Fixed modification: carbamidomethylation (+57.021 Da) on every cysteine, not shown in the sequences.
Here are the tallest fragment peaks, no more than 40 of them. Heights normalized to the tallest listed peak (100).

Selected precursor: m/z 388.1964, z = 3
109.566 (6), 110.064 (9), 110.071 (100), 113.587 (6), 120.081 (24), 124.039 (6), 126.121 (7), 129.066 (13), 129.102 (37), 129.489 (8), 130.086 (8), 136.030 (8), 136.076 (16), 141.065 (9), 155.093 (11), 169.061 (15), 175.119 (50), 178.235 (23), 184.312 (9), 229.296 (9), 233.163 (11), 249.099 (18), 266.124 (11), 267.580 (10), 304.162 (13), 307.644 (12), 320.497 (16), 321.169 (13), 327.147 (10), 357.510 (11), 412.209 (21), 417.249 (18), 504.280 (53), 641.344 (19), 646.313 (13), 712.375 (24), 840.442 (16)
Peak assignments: 110.07 immonium H, 169.06 b2-NH3, 175.12 y1, 266.12 int(QH), 304.16 y2, 321.17 y5²⁺, 412.21 y7-NH3²⁺, 417.25 y3, 504.28 y4, 641.34 y5, 712.38 y6, 840.44 y7
Proposed peptide: GQHQAHSLER (confidence 0.99)
Mods: none | Theoretical neutral mass: 1161.5639 Da | Error: +3.0 ppm | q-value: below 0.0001 | Observed mass: 1161.567 Da | Order not shown by the fragments: G1-H3

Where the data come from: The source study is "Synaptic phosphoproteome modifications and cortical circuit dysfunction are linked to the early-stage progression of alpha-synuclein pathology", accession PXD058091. Species sampled: Mus musculus. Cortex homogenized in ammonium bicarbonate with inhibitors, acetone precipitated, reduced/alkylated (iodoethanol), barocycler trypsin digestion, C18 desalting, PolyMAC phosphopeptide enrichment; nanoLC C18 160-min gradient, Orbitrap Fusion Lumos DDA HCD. Recorded for this sample: strain: C57; material: sensorimotor cortex homogenate; treatment: monomeric alpha-synuclein (control); time: 3 months post-injection; extract: phosphopeptide enrichment (PolyMAC). The proteins were cleaved with trypsin. How were the spectra acquired? On Orbitrap Fusion Lumos, using HCD.